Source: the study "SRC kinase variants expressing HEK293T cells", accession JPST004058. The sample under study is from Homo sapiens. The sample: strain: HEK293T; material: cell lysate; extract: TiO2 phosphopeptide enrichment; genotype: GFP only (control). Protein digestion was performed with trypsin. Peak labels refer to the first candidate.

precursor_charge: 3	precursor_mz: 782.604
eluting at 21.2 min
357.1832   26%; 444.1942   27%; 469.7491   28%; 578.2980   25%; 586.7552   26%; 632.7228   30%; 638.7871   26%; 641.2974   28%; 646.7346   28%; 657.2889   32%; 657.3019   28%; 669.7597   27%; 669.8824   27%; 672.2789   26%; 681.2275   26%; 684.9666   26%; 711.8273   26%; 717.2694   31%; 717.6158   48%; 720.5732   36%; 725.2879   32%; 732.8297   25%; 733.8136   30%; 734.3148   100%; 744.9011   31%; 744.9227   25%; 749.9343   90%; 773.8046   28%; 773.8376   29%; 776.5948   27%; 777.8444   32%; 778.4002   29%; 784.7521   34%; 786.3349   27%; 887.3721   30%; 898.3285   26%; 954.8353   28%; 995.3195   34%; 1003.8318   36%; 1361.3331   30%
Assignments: b3 = 357.1832, y7++ = 444.1942, y5 = 657.2889, y17+++ = 744.9011, p-H3PO4+++ = 749.9343, p-H2O+++ = 776.5948, y6 = 786.3349, y7 = 887.3721, y15++ = 995.3195, y16-H3PO4++ = 1003.8318
Best hit: LQDS[Phospho]S[Phospho]S[Phospho]EEEDVTEETDHR
Probability: 40%